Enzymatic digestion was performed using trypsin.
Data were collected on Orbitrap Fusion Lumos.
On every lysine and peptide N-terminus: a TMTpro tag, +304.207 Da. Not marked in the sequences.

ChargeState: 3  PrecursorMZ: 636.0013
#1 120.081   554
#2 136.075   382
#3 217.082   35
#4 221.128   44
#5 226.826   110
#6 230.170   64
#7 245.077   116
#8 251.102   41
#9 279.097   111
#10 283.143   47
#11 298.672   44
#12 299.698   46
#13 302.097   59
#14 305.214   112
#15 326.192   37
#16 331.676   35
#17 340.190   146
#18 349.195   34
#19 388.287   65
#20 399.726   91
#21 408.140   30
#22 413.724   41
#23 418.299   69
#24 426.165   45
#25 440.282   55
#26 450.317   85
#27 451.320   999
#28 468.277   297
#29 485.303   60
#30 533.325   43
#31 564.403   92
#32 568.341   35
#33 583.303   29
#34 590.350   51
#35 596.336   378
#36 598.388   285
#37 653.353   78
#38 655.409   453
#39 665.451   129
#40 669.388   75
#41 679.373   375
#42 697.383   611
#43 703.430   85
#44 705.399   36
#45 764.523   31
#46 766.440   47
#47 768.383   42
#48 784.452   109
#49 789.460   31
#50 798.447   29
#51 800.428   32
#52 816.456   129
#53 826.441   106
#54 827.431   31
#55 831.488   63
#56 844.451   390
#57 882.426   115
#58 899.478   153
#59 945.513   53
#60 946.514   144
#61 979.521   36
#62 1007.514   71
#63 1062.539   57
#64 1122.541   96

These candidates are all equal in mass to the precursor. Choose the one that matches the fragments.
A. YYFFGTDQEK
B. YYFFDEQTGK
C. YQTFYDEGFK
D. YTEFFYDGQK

Answer: C, YQTFYDEGFK. Matched fragment ions of the b and y series: 2 for A, 2 for B, 13 for C and 2 for D.

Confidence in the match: almost certain
Matched peaks:
451.320: y1+
697.383: b3+
120.081: imm. F
655.409: y3+
844.451: b4+
136.075: imm. Y
596.336: b2+
679.373: b3-H2O+
468.277: b1+
598.388: y2+
899.478: y5+
816.456: a4+
245.077: DE internal
305.214: tag ion
279.097: YD internal
784.452: y4+
826.441: b4-H2O+
1122.541: b6+
669.388: a3+
1007.514: b5+
302.097: DEG internal
1062.539: y6+
440.282: a1+
766.440: y4-H2O+
299.698: y2++
426.165: FYD internal
251.102: YD-CO internal
979.521: a5+
568.341: a2+
217.082: DE-CO internal
827.431: b4-NH3+
408.140: YDE internal